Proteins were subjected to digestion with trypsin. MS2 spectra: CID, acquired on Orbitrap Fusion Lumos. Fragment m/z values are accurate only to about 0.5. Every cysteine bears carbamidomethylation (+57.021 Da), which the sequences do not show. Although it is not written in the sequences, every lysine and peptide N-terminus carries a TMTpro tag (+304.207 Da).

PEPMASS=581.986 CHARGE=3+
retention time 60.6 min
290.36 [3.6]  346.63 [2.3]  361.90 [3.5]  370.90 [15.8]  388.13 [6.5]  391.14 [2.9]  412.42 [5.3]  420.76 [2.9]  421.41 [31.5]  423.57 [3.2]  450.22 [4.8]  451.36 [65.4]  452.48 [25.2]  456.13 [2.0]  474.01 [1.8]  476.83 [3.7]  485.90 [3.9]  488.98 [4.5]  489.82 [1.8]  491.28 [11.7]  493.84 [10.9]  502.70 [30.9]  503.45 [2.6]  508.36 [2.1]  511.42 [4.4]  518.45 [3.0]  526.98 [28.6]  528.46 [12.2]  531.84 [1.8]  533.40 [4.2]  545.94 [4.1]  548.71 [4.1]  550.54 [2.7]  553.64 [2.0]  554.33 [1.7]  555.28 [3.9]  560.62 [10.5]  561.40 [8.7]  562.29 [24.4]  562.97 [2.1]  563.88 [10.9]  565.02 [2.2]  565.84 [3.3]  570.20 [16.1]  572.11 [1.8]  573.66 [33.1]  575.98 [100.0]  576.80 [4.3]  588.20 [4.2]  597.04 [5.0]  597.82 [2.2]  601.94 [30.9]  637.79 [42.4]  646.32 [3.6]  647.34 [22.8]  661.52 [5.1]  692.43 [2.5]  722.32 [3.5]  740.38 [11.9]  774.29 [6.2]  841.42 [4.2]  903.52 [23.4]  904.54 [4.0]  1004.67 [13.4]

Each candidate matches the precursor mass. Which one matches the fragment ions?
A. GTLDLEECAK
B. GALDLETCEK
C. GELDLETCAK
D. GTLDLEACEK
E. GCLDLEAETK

GALDLETCEK (B). In terms of matched b and y ions, the counts are 4 for A, 13 for B, 3 for C, 8 for D and 3 for E.

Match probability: 99%
Fragment matches: 451.36 (y1+); 740.38 (y3+); 370.90 (y3++); 841.42 (y4+); 421.41 (y4++); 485.90 (y5++); 661.52 (b4+); 903.52 (b6+); 1004.67 (b7+); 502.70 (b7++); 562.29 (y2-H2O+); 493.84 (b7-H2O++); 573.66 (b8-H2O++); 518.45 (a3+); 647.34 (b9++ or y8-H2O++); 575.98 (parent-H2O+++); 904.54 (b6+ iso1)